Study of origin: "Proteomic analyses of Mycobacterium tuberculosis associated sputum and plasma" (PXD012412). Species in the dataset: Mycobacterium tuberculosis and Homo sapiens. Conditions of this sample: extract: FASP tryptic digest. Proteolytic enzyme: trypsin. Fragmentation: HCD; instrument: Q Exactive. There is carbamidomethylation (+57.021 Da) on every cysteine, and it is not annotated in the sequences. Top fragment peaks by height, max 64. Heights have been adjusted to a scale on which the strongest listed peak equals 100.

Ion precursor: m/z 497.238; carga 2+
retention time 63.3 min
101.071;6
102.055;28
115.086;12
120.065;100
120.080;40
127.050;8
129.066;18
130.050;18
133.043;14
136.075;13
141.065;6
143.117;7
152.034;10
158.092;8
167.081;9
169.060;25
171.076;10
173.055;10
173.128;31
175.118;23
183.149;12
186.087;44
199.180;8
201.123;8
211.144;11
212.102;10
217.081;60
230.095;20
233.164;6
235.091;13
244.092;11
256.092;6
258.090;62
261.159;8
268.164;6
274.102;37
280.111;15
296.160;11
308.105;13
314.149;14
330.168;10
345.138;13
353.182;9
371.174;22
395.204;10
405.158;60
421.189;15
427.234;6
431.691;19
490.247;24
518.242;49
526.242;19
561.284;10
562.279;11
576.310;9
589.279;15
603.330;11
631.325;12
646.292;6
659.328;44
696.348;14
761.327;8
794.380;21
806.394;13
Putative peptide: IPCFLAGDT
Probability correct: 99%
Not ruled out: -
Modified residues: only the fixed ones
Formula: C44H68N10O14S
Monoisotopic mass: 992.4637 Da
Matched intensity: 46%
Bond coverage: 6 of 8
Residues the ladder does not order: I1-P2, A6-G7
Ion assignments: 102.055 (y1-H2O); 120.065 (y1); 120.080 (F immonium); 133.043 (C(cam) immonium); 183.149 (a2); 211.144 (b2); 217.081 (y2-H2O); 235.091 (y2); 244.092 (int. AGD); 274.102 (y3-H2O); 345.138 (y4-H2O); 371.174 (b3); 405.158 (int. PCF); 421.189 (int. CFL); 490.247 (a4); 518.242 (b4); 589.279 (int. PCFLA); 603.330 (a5); 631.325 (b5)